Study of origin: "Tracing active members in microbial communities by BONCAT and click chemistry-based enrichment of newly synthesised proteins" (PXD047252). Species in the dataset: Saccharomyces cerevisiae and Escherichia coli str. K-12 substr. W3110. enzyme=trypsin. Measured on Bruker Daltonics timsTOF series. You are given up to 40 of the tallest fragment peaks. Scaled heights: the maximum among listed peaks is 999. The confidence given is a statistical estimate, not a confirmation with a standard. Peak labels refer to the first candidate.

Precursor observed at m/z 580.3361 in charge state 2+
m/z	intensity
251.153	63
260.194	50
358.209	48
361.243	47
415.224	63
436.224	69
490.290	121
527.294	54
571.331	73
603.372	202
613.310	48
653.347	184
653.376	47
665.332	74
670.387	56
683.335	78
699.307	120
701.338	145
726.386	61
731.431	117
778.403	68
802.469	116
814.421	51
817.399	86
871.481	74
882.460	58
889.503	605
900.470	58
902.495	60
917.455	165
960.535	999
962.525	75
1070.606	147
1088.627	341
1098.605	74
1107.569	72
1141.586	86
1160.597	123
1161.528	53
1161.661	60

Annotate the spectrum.
260.194: y2, 361.243: y3, 490.290: y4, 603.372: y5, 731.431: y6, 802.469: y7, 889.503: y8, 960.535: y9, 1088.627: y10, 358.209: b4, 670.387: b7, 900.470: b9, 871.481: y8-H2O, 1070.606: y10-H2O, 882.460: b9-H2O, 571.331: precursor-H2O++

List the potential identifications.
AKASAQLETIK
Reliability: almost certain

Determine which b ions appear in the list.
b4, b7 and b9.

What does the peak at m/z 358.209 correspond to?
m/z 358.209, ion b4, the first 4 residues (AKAS), charge 1+.

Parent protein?
Phosphoenolpyruvate-protein phosphotransferase (ptsI, P08839, Escherichia coli), residues 48 to 58.

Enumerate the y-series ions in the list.
y2, y3, y4, y5, y6, y7, y8, y9 and y10.